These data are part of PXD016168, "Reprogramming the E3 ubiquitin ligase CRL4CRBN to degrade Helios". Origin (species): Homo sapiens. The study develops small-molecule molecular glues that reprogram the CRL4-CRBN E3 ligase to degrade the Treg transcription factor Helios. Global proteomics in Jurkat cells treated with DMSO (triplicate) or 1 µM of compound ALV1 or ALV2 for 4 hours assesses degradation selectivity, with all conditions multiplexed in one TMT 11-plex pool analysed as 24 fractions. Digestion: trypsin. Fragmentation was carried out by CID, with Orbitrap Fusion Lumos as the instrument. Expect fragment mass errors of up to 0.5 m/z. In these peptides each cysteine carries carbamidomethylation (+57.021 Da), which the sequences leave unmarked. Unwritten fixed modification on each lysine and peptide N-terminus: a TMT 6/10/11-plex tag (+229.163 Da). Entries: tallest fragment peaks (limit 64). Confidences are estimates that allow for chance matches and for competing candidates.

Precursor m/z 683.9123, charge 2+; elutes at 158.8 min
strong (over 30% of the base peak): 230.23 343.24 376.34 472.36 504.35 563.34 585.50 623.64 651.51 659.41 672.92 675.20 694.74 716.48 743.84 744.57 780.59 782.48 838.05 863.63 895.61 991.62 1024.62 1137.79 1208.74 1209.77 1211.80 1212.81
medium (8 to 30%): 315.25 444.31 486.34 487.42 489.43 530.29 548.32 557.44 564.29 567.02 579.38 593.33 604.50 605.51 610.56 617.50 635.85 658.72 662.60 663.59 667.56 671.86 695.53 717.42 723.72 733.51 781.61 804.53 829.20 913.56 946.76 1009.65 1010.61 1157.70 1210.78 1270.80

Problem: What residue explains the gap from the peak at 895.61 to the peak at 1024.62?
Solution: Gap: 129.01 | Match: glutamate (E) | Residue mass: 129.04

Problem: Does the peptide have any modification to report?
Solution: None.

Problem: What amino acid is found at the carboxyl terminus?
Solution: Lysine, written K.

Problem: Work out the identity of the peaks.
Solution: 376.34 -> y1+ +K | 504.35 -> y2+ +Q | 651.51 -> y3+ +F | 782.48 -> y4+ +M | 895.61 -> y5+ +L | 1024.62 -> y6+ +E | 343.24 -> b1+ +L | 472.36 -> b2+ +E | 585.50 -> b3+ +L | 716.48 -> b4+ +M | 863.63 -> b5+ +F | 991.62 -> b6+ +Q | 486.34 -> y2-H2O+ | 315.25 -> a1+ | 444.31 -> a2+ | 557.44 -> a3+ | 675.20 -> precursor-H2O++ | 717.42 -> b4+ isotope

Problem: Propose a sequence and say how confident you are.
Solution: LELMFQK (99%)

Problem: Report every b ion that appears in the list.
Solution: b1, b2, b3, b4, b5 and b6.

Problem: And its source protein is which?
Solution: Spindle and kinetochore-associated protein 2 (SKA2, Q8WVK7), residues 8 to 14.

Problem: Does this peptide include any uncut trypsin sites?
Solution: Missed sites: 0.

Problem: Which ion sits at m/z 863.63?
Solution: m/z 863.63, ion b5+, the first 5 residues (LELMF), charge 1+.